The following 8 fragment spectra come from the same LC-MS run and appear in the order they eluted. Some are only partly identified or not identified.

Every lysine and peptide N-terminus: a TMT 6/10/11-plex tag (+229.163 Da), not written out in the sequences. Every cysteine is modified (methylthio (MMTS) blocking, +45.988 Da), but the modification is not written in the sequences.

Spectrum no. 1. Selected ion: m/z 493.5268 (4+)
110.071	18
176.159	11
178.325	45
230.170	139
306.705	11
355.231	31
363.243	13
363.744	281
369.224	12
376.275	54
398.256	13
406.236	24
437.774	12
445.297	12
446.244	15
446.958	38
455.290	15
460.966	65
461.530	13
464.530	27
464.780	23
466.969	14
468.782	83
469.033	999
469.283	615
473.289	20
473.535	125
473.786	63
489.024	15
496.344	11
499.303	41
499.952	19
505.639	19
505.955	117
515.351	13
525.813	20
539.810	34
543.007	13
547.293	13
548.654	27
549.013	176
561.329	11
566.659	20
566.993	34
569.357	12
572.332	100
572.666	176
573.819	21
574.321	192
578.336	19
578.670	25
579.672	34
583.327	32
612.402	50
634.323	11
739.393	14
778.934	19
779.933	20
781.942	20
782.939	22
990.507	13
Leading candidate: ESTSSKS[+79.9663]PPRK
Certainty: 98%
Other possibilities: none
Identified fragments:
110.071	18	unknown
176.159	11	unknown
178.325	45	unknown
230.170	139	tag ion
306.705	11	y3-17^2
355.231	31	y4-17^2
363.243	13	unknown
363.744	281	y4^2
369.224	12	unknown
376.275	54	y1
398.256	13	y5-98^2
406.236	24	unknown
437.774	12	unknown
445.297	12	SK internal
446.244	15	b2
446.958	38	unknown
455.290	15	unknown
460.966	65	unknown
461.530	13	unknown
464.530	27	unknown
464.780	23	unknown
466.969	14	unknown
468.782	83	unknown
469.033	999	prec-98^4
469.283	615	prec-98^4 M+1
473.289	20	unknown
473.535	125	unknown
473.786	63	unknown
489.024	15	prec-18^4
496.344	11	unknown
499.303	41	unknown
499.952	19	unknown
505.639	19	unknown
505.955	117	unknown
515.351	13	y2-17
525.813	20	unknown
539.810	34	b6^2
543.007	13	unknown
547.293	13	b3
548.654	27	unknown
549.013	176	unknown
561.329	11	unknown
566.659	20	unknown
566.993	34	unknown
569.357	12	unknown
572.332	100	unknown
572.666	176	unknown
573.819	21	unknown
574.321	192	b7-98^2
578.336	19	unknown
578.670	25	unknown
579.672	34	unknown
583.327	32	unknown
612.402	50	y3-17
634.323	11	b4
739.393	14	unknown
778.934	19	unknown
779.933	20	unknown
781.942	20	unknown
782.939	22	unknown
990.507	13	unknown

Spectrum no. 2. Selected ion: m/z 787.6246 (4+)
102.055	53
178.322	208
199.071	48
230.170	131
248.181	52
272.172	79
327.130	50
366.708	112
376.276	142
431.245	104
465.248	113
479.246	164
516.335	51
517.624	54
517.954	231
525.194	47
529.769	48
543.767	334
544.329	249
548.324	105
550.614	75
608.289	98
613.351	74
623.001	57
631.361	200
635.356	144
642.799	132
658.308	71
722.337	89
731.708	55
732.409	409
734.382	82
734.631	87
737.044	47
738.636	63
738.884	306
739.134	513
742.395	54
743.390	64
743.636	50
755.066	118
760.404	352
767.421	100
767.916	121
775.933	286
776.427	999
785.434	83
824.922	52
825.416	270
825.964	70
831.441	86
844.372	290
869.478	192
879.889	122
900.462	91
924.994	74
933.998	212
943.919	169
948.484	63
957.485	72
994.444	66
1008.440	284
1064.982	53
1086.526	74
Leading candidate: EEGGENRDQAQEDAQEIADTPSGDK
Certainty: 99%
Other possibilities: none
Identified fragments:
102.055	53	immonium E
178.322	208	unknown
199.071	48	unknown
230.170	131	tag ion
248.181	52	unknown
272.172	79	unknown
327.130	50	unknown
366.708	112	y5^2
376.276	142	y1
431.245	104	unknown
465.248	113	unknown
479.246	164	unknown
516.335	51	unknown
517.624	54	unknown
517.954	231	unknown
525.194	47	unknown
529.769	48	unknown
543.767	334	unknown
544.329	249	unknown
548.324	105	y3
550.614	75	unknown
608.289	98	unknown
613.351	74	unknown
623.001	57	unknown
631.361	200	unknown
635.356	144	y4
642.799	132	unknown
658.308	71	b10^2
722.337	89	b11^2
731.708	55	unknown
732.409	409	y5
734.382	82	unknown
734.631	87	unknown
737.044	47	unknown
738.636	63	unknown
738.884	306	unknown
739.134	513	unknown
742.395	54	unknown
743.390	64	unknown
743.636	50	unknown
755.066	118	unknown
760.404	352	unknown
767.421	100	unknown
767.916	121	unknown
775.933	286	unknown
776.427	999	unknown
785.434	83	unknown
824.922	52	unknown
825.416	270	unknown
825.964	70	unknown
831.441	86	unknown
844.372	290	b13^2
869.478	192	unknown
879.889	122	b14^2
900.462	91	unknown
924.994	74	unknown
933.998	212	unknown
943.919	169	b15^2
948.484	63	y7
957.485	72	unknown
994.444	66	unknown
1008.440	284	b16^2
1064.982	53	b17^2
1086.526	74	unknown

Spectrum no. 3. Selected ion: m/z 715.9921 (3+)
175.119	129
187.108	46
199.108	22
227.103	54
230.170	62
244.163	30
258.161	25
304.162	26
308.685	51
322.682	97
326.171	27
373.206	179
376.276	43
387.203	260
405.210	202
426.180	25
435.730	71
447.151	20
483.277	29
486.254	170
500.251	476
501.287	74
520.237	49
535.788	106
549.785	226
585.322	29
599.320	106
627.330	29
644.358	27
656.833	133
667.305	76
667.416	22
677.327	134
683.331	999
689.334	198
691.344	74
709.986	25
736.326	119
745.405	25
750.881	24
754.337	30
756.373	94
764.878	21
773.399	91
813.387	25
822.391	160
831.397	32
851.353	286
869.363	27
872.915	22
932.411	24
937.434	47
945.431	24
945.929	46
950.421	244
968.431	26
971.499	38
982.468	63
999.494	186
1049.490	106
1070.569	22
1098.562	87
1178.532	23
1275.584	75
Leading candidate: REEEPEVVDS[+79.9663]FDTER
Certainty: 99%
Other possibilities: none
Identified fragments:
175.119	129	y1
187.108	46	unknown
199.108	22	EP-28 internal
227.103	54	EP internal
230.170	62	tag ion
244.163	30	unknown
258.161	25	b2^2
304.162	26	y2
308.685	51	unknown
322.682	97	b3^2
326.171	27	PEV internal
373.206	179	unknown
376.276	43	unknown
387.203	260	b4^2
405.210	202	y3
426.180	25	y7-98^2
435.730	71	b5^2
447.151	20	unknown
483.277	29	unknown
486.254	170	unknown
500.251	476	b6^2
501.287	74	unknown
520.237	49	y4
535.788	106	unknown
549.785	226	b7^2
585.322	29	unknown
599.320	106	b8^2
627.330	29	b3-17
644.358	27	b3
656.833	133	b9^2
667.305	76	y5
667.416	22	unknown
677.327	134	unknown
683.331	999	prec-98^3
689.334	198	unknown
691.344	74	b10-98^2
709.986	25	prec-18^3
736.326	119	y6-98
745.405	25	a4
750.881	24	unknown
754.337	30	unknown
756.373	94	b4-17
764.878	21	b11-98^2
773.399	91	b4
813.387	25	unknown
822.391	160	b12-98^2
831.397	32	unknown
851.353	286	y7-98
869.363	27	unknown
872.915	22	b13-98^2
932.411	24	unknown
937.434	47	b14-98^2
945.431	24	unknown
945.929	46	unknown
950.421	244	y8-98
968.431	26	unknown
971.499	38	a6
982.468	63	b6-17
999.494	186	b6
1049.490	106	y9-98
1070.569	22	a7
1098.562	87	b7
1178.532	23	y10-98
1275.584	75	y11-98

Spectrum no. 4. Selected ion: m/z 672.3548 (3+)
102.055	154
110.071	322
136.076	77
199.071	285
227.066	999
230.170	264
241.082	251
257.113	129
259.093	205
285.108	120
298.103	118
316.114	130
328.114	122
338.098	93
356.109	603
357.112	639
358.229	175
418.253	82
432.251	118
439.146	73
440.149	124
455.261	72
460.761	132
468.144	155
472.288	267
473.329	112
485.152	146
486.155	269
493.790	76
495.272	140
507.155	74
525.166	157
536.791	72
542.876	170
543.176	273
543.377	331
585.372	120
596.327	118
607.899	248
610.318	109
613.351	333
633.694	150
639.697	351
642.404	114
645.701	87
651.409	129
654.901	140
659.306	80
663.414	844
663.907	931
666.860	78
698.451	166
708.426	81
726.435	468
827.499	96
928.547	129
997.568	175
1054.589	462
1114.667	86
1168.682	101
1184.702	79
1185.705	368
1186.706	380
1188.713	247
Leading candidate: QPASLHGS[+79.9663]TELLPLSR
Certainty: 98%
Other possibilities: none
Identified fragments:
102.055	154	immonium E
110.071	322	immonium H
136.076	77	unknown
199.071	285	unknown
227.066	999	unknown
230.170	264	tag ion
241.082	251	unknown
257.113	129	unknown
259.093	205	unknown
285.108	120	unknown
298.103	118	unknown
316.114	130	unknown
328.114	122	unknown
338.098	93	unknown
356.109	603	unknown
357.112	639	unknown
358.229	175	b1
418.253	82	unknown
432.251	118	b6^2
439.146	73	unknown
440.149	124	unknown
455.261	72	y4-17
460.761	132	b7^2
468.144	155	unknown
472.288	267	y4
473.329	112	unknown
485.152	146	unknown
486.155	269	unknown
493.790	76	unknown
495.272	140	b8-98^2
507.155	74	unknown
525.166	157	unknown
536.791	72	unknown
542.876	170	unknown
543.176	273	unknown
543.377	331	unknown
585.372	120	y5
596.327	118	b4-17
607.899	248	unknown
610.318	109	b10-98^2
613.351	333	b4
633.694	150	unknown
639.697	351	prec-98^3
642.404	114	unknown
645.701	87	unknown
651.409	129	unknown
654.901	140	unknown
659.306	80	b10^2
663.414	844	unknown
663.907	931	unknown
666.860	78	b11-98^2
698.451	166	y6
708.426	81	b5-18
726.435	468	b5
827.499	96	y7
928.547	129	y8
997.568	175	y9-98
1054.589	462	y10-98
1114.667	86	unknown
1168.682	101	unknown
1184.702	79	unknown
1185.705	368	unknown
1186.706	380	unknown
1188.713	247	unknown

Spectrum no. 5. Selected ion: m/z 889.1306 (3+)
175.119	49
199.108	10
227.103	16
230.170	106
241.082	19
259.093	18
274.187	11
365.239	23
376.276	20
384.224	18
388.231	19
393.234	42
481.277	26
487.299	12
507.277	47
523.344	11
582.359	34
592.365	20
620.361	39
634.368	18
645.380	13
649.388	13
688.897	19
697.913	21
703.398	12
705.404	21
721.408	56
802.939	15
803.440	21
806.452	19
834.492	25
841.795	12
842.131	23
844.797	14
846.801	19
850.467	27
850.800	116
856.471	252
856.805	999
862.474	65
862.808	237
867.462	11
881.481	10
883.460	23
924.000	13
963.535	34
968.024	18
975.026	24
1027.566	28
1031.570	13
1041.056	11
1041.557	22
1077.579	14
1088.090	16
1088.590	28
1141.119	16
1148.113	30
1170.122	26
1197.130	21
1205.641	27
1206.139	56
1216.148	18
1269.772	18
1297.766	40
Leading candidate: YNLTLENNSGS[+79.9663]KTAFVNVR
Certainty: 90%
Other possibilities: YNLTLENNS[+79.9663]GSKTAFVNVR (confidence 10%)
The peaks do not settle the modification site.
Identified fragments under the best match:
175.119	49	y1
199.108	10	unknown
227.103	16	unknown
230.170	106	tag ion
241.082	19	unknown
259.093	18	unknown
274.187	11	y2
365.239	23	a1
376.276	20	unknown
384.224	18	unknown
388.231	19	y3
393.234	42	b1
481.277	26	unknown
487.299	12	y4
507.277	47	b2
523.344	11	unknown
582.359	34	y8^2
592.365	20	a3
620.361	39	b3
634.368	18	y5
645.380	13	y10-98^2
649.388	13	unknown
688.897	19	y11-98^2
697.913	21	unknown
703.398	12	b4-18
705.404	21	y6
721.408	56	b4
802.939	15	y13-98^2
803.440	21	y13-98^2 M+1
806.452	19	y7
834.492	25	b5
841.795	12	unknown
842.131	23	unknown
844.797	14	unknown
846.801	19	unknown
850.467	27	unknown
850.800	116	unknown
856.471	252	prec-98^3
856.805	999	unknown
862.474	65	unknown
862.808	237	unknown
867.462	11	y14-98^2
881.481	10	b12-98^2
883.460	23	prec-17^3
924.000	13	y15-98^2
963.535	34	b6
968.024	18	unknown
975.026	24	unknown
1027.566	28	unknown
1031.570	13	unknown
1041.056	11	b15-98^2
1041.557	22	b15-98^2 M+1
1077.579	14	b7
1088.090	16	y18-98^2
1088.590	28	y18-98^2 M+1
1141.119	16	unknown
1148.113	30	unknown
1170.122	26	unknown
1197.130	21	unknown
1205.641	27	unknown
1206.139	56	unknown
1216.148	18	unknown
1269.772	18	unknown
1297.766	40	unknown

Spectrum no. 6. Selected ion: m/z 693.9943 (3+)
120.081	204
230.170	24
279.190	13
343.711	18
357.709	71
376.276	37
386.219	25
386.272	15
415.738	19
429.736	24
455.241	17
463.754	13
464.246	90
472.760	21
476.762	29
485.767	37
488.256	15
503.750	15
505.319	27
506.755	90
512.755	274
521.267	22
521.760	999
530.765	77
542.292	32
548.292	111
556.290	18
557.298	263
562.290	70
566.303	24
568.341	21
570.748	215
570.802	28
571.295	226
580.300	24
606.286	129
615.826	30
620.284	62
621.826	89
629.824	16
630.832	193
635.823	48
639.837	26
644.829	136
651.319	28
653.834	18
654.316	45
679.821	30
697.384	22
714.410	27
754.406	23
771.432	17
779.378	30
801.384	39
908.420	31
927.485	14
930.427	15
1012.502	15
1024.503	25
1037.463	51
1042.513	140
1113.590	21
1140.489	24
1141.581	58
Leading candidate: EEYQEELEFCEK
Certainty: 90%
Other possibilities: none
Identified fragments:
120.081	204	immonium F
230.170	24	tag ion
279.190	13	unknown
343.711	18	unknown
357.709	71	unknown
376.276	37	y1
386.219	25	unknown
386.272	15	unknown
415.738	19	unknown
429.736	24	unknown
455.241	17	unknown
463.754	13	unknown
464.246	90	unknown
472.760	21	unknown
476.762	29	unknown
485.767	37	unknown
488.256	15	b2
503.750	15	unknown
505.319	27	y2
506.755	90	unknown
512.755	274	unknown
521.267	22	unknown
521.760	999	unknown
530.765	77	unknown
542.292	32	unknown
548.292	111	unknown
556.290	18	unknown
557.298	263	unknown
562.290	70	unknown
566.303	24	unknown
568.341	21	unknown
570.748	215	unknown
570.802	28	unknown
571.295	226	unknown
580.300	24	unknown
606.286	129	unknown
615.826	30	unknown
620.284	62	unknown
621.826	89	unknown
629.824	16	unknown
630.832	193	unknown
635.823	48	unknown
639.837	26	unknown
644.829	136	unknown
651.319	28	b3
653.834	18	unknown
654.316	45	y3
679.821	30	unknown
697.384	22	unknown
714.410	27	unknown
754.406	23	unknown
771.432	17	unknown
779.378	30	b4
801.384	39	y4
908.420	31	b5
927.485	14	unknown
930.427	15	y5
1012.502	15	unknown
1024.503	25	unknown
1037.463	51	b6
1042.513	140	unknown
1113.590	21	unknown
1140.489	24	unknown
1141.581	58	unknown

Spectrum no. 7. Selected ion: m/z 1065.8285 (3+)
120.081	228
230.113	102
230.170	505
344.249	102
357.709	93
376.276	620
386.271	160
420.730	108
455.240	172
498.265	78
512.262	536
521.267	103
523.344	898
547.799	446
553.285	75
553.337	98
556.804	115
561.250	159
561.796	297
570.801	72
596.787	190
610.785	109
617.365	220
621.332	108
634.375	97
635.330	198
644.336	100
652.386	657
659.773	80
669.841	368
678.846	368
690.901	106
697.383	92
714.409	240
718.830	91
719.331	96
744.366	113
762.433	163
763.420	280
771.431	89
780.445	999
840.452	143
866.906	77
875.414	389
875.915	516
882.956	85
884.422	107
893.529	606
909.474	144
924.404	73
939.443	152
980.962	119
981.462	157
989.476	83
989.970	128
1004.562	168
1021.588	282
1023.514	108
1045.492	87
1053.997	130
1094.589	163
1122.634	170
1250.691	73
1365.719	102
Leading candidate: RAGAEGS[+79.9663]S[+79.9663]NVFSMFDQTQIQEFK
Certainty: 70%
Other possibilities: RAGAEGS[+79.9663]SNVFS[+79.9663]MFDQTQIQEFK (confidence 25%)
The peaks do not settle the modification site.
Identified fragments under the best match:
120.081	228	immonium F
230.113	102	QT internal
230.170	505	tag ion
344.249	102	unknown
357.709	93	b5^2
376.276	620	y1
386.271	160	b1
420.730	108	b7-98^2
455.240	172	unknown
498.265	78	unknown
512.262	536	unknown
521.267	103	unknown
523.344	898	y2
547.799	446	unknown
553.285	75	unknown
553.337	98	unknown
556.804	115	unknown
561.250	159	b9-98^2
561.796	297	unknown
570.801	72	unknown
596.787	190	unknown
610.785	109	b10-98^2
617.365	220	unknown
621.332	108	unknown
634.375	97	y3-18
635.330	198	unknown
644.336	100	unknown
652.386	657	y3
659.773	80	b10^2
669.841	368	unknown
678.846	368	unknown
690.901	106	unknown
697.383	92	b5-17
714.409	240	b5
718.830	91	unknown
719.331	96	unknown
744.366	113	unknown
762.433	163	y4-18
763.420	280	y4-17
771.431	89	b6
780.445	999	y4
840.452	143	b7-98
866.906	77	unknown
875.414	389	unknown
875.915	516	unknown
882.956	85	unknown
884.422	107	unknown
893.529	606	y5
909.474	144	unknown
924.404	73	b15-98^2
939.443	152	unknown
980.962	119	unknown
981.462	157	unknown
989.476	83	unknown
989.970	128	unknown
1004.562	168	y6-17
1021.588	282	y6
1023.514	108	unknown
1045.492	87	unknown
1053.997	130	unknown
1094.589	163	unknown
1122.634	170	y7
1250.691	73	y8
1365.719	102	y9

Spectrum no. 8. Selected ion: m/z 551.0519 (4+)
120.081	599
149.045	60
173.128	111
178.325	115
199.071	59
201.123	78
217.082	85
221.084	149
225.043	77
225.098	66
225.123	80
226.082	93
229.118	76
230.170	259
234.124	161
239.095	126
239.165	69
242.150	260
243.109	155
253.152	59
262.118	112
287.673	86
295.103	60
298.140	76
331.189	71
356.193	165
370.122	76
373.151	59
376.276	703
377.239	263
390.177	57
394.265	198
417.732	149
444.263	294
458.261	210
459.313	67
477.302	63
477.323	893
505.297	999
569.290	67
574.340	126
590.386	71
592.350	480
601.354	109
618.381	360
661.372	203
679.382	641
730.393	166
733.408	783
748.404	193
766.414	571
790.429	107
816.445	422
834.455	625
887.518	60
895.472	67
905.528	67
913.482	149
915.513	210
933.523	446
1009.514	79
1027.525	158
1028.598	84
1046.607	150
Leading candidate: FQLDTVLQNFSSDTK
Certainty: 99%
Other possibilities: none
Identified fragments:
120.081	599	immonium F
149.045	60	unknown
173.128	111	TV-28 internal
178.325	115	unknown
199.071	59	DT-18 internal
201.123	78	TV internal
217.082	85	DT internal
221.084	149	unknown
225.043	77	unknown
225.098	66	unknown
225.123	80	unknown
226.082	93	unknown
229.118	76	LD internal
230.170	259	tag ion
234.124	161	NF-28 internal
239.095	126	unknown
239.165	69	y2^2
242.150	260	QL internal
243.109	155	QN internal
253.152	59	unknown
262.118	112	NF internal
287.673	86	y3-18^2
295.103	60	unknown
298.140	76	unknown
331.189	71	y4-18^2
356.193	165	LQN internal
370.122	76	unknown
373.151	59	unknown
376.276	703	y1
377.239	263	b1
390.177	57	QNF internal
394.265	198	unknown
417.732	149	unknown
444.263	294	unknown
458.261	210	unknown
459.313	67	y2-18
477.302	63	a2
477.323	893	y2
505.297	999	b2
569.290	67	y8-18^2
574.340	126	y3-18
590.386	71	a3
592.350	480	y3
601.354	109	b3-17
618.381	360	b3
661.372	203	y4-18
679.382	641	y4
730.393	166	unknown
733.408	783	b4
748.404	193	y5-18
766.414	571	y5
790.429	107	unknown
816.445	422	b5-18
834.455	625	b5
887.518	60	unknown
895.472	67	y6-18
905.528	67	a6
913.482	149	y6
915.513	210	b6-18
933.523	446	b6
1009.514	79	y7-18
1027.525	158	y7
1028.598	84	b7-18
1046.607	150	b7

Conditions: The sample was sourced from Mus musculus. Experimental condition: strain: C57BL/6J; material: quadriceps muscle; extract: TiO2 phosphopeptide enrichment (acetyl-lysine flow-through); sex: male; mixed groups: young, aged, aged + Corylin, pooled reference. Peptides were produced with trypsin as the protease. What were the spectra measured on? Orbitrap Fusion Lumos.